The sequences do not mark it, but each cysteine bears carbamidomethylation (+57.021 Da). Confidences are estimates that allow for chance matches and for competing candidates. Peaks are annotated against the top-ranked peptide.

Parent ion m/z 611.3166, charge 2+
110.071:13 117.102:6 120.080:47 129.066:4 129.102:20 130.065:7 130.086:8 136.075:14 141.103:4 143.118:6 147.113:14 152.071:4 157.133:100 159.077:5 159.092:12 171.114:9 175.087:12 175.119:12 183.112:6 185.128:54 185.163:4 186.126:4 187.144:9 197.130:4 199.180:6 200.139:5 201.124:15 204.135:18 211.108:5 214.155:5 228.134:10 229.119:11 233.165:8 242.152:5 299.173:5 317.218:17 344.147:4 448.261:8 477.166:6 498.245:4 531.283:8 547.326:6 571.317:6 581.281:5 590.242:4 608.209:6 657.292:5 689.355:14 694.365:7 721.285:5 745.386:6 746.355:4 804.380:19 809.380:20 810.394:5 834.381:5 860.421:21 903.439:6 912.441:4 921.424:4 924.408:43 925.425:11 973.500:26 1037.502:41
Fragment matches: 129.102: y1-H2O; 130.086: y1-NH3; 143.118: int(LG-CO); 147.113: y1; 157.133: a2; 171.114: int(LG); 185.128: b2; 201.124: int(LD-CO); 204.135: y2; 229.119: int(LD); 317.218: y3; 344.147: int(LDD); 448.261: y4; 477.166: int(DDM[Oxidation]V); 547.326: y5; 657.292: b6-H2O; 694.365: y6; 745.386: y7-CH4SO; 809.380: y7; 860.421: y8-CH4SO; 924.408: y8; 973.500: y9-CH4SO; 1037.502: y9
Candidate sequences: {"AILDDM[Oxidation]VMLGK": "confident"}
Mods: oxidation on M6 | Theoretical neutral mass: 1220.6145 Da | Share of listed intensity explained: 59% | From protein: Long-chain-fatty-acid--CoA ligase 6 (Acsl6, Q91WC3) | Species: Mus musculus

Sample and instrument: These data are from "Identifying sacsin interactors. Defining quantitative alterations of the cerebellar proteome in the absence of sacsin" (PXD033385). Organisms in this study: Homo sapiens and Mus musculus. Sample conditions: strain: C57BL/6; material: cerebellum; genotype: Sacs knockout; extract: whole tissue lysate (8 M urea); method: Orbitrap Exploris 480. Digested with trypsin. Precursors were fragmented using HCD.